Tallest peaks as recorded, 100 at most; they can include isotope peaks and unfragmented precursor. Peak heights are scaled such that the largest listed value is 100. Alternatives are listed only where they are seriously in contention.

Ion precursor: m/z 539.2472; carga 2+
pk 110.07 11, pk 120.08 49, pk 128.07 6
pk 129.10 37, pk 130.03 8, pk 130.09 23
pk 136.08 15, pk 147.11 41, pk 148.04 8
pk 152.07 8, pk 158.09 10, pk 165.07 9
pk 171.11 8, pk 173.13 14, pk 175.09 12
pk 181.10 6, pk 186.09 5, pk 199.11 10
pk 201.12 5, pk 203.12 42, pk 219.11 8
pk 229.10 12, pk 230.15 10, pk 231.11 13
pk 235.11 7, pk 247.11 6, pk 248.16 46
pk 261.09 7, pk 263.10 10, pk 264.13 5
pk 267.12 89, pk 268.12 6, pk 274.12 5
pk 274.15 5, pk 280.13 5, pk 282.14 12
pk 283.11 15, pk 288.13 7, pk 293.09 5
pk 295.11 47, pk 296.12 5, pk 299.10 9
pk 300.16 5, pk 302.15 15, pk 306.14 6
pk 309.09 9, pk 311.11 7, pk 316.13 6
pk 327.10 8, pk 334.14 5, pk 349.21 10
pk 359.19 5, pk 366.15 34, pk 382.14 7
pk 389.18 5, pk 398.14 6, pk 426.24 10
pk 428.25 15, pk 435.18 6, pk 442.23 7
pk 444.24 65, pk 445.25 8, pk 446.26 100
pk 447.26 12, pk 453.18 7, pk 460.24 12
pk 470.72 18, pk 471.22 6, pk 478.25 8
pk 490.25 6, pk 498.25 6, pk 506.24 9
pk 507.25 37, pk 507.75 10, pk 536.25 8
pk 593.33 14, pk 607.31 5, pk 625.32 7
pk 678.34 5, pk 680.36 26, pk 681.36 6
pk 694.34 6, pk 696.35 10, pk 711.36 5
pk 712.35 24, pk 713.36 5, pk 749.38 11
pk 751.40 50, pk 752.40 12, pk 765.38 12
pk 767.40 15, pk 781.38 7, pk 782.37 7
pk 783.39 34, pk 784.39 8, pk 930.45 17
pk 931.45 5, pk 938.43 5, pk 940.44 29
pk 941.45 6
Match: M(ox)FAEFFGGR
Chance of being right: 85%
Other possibilities: none
Modifications: oxidation on M1 | Bond coverage: 3 of 8 | Precursor neutral mass: 1076.480 Da
Peaks accounted for: 267.12 a2, 120.08 imm F, 295.11 b2, 507.25 precursor-CH4SO++, 366.15 b3, 783.39 y7, 712.35 y6, 930.45 y8, 302.15 b3-CH4SO, 231.11 b2-CH4SO, 765.38 y7-H2O, 507.75 precursor-CH4SO++ isotope, 158.09 y1-NH3, 784.39 y7 isotope, 694.34 y6-H2O, 268.12 a2 isotope, 713.36 y6 isotope, 296.12 b2 isotope

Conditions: The study's record names Homo sapiens and Mus musculus. Sample conditions: strain: C57BL/6; material: cerebellum; genotype: Sacs knockout; extract: whole tissue lysate (8 M urea); method: Orbitrap Exploris 480. The protease here was trypsin. These are HCD spectra.